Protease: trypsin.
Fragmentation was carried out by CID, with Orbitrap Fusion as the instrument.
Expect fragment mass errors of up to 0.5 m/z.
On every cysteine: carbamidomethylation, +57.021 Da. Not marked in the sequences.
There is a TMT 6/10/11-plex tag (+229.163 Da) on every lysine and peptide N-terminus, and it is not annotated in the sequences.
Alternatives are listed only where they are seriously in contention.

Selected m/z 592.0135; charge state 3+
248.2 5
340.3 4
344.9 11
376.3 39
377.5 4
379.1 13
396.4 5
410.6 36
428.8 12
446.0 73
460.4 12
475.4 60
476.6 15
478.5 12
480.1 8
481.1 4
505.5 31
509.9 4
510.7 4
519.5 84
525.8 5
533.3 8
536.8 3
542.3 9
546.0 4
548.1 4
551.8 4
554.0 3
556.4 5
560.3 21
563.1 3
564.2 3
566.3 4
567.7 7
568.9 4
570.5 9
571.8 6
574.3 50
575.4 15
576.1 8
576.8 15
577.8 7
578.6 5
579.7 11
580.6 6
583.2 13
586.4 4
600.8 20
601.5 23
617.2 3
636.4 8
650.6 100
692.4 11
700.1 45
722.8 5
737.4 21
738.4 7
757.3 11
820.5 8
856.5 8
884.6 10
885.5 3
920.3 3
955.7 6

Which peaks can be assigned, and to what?
y1: 376.3
y2: 475.4
y3: 574.3
y4: 737.4
y5: 884.6
y6: 955.7
y6^2: 478.5
y8^2: 579.7
b4^2: 344.9
b5^2: 410.6
b6^2: 446.0
b7^2: 519.5
b8^2: 600.8
b9^2: 650.6
b10^2: 700.1
y3-18: 556.4
y1 iso1: 377.5
y3 iso1: 575.4
y4 iso1: 738.4
y5 iso1: 885.5

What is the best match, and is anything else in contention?
HLHAMAFYVVK (prob. 0.99)

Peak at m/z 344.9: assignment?
The signal at m/z 344.9 corresponds to b4^2, namely the first 4 residues (HLHA), charge 2+.

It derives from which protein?
Mitochondrial assembly of ribosomal large subunit protein 1 (MALSU1, Q96EH3), residues 134 to 144.